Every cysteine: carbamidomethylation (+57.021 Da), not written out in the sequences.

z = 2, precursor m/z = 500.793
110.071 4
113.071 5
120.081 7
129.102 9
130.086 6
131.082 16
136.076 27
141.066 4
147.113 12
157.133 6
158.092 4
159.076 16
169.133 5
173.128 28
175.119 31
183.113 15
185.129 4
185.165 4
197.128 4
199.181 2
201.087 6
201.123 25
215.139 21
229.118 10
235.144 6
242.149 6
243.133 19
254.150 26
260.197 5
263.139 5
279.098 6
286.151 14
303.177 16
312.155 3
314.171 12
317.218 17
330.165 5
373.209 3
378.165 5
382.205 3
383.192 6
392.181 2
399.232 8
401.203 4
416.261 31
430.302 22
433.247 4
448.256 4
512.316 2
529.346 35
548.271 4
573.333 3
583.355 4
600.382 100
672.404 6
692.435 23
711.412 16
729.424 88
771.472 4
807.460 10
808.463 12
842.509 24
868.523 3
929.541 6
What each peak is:
- 175.12: y1 +R
- 303.18: y2 +Q
- 416.26: y3 +L
- 529.35: y4 +L
- 600.38: y5 +A
- 729.42: y6 +E
- 842.51: y7 +L
- 929.54: y8 +S
- 159.08: b2 +AS
- 401.20: b4 +LE
- 158.09: y1-NH3
- 286.15: y2-NH3
- 399.23: y3-NH3
- 512.32: y4-NH3
- 583.36: y5-NH3
- 711.41: y6-H2O
- 141.07: b2-H2O
- 254.15: b3-H2O
- 383.19: b4-H2O
- 808.46: b8-H2O
- 131.08: a2
- 373.21: a4
- 157.13: AL-CO internal
- 173.13: SL-CO internal
- 183.11: SL-H2O internal
- 185.13: AL internal
- 201.09: EA internal
- 201.12: SL internal
- 215.14: LE-CO internal
- 242.15: LQ internal
- 243.13: LE internal
- 312.16: SLE-H2O internal
- 314.17: LEA internal
- 330.17: SLE internal
Potential peptides:
1) ASLEALLQR: very high
Modifications: none
Elemental formula: C43H77N13O14
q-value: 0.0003
Order taken from the database: none

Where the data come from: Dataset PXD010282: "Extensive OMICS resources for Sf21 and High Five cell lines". Species in the dataset: Spodoptera frugiperda and Trichoplusia ni. Conditions of this sample: strain: Sf21; material: cells; extract: tryptic peptides, high pH reversed-phase prefractionated; method: MaxQuant Andromeda peak list, HCD FTMS. The peptides come from proteins digested with trypsin. Peaks come from MaxQuant's processed lists, in which most multiply charged fragments are given as 1+.